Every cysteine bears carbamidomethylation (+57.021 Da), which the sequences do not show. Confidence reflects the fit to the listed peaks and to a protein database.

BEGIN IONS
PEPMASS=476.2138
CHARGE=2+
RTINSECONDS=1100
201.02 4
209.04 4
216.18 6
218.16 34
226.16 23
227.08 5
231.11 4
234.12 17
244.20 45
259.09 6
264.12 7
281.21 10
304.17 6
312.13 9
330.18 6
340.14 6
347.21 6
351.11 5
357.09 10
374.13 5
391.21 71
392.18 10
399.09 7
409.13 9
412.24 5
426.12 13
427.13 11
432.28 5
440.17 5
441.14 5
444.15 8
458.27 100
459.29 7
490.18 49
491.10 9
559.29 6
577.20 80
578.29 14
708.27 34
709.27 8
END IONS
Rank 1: ENMSVSER, high, 99%
Theoretical neutral mass: 950.4127 Da | Share of listed intensity explained: 58% | Backbone bonds with an ion: 5 of 7
Labelled peaks: 577.20 [y5]; 391.21 [y3]; 490.18 [y4]; 244.20 [b2]; 708.27 [y6]; 226.16 [b2-H2O]; 578.29 [y5 isotope]; 357.09 [b3-H2O]; 392.18 [y3 isotope]; 491.10 [y4 isotope]; 709.27 [y6 isotope]; 444.15 [b4-H2O]; 216.18 [a2]; 304.17 [y2]; 347.21 [a3]; 559.29 [y5-H2O]; 374.13 [y3-NH3]

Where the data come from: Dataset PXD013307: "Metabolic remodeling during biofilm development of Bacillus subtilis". The origin of the sample is Bacillus subtilis subsp. subtilis NCIB 3610 = ATCC 6051 = DSM 10. The sample: strain: NCIB 3610; material: pellicle biofilm cells; time: 28 h. The sample was digested using trypsin. Fragmentation mode: HCD. Fragment masses are of low resolution, good to about 0.5 m/z.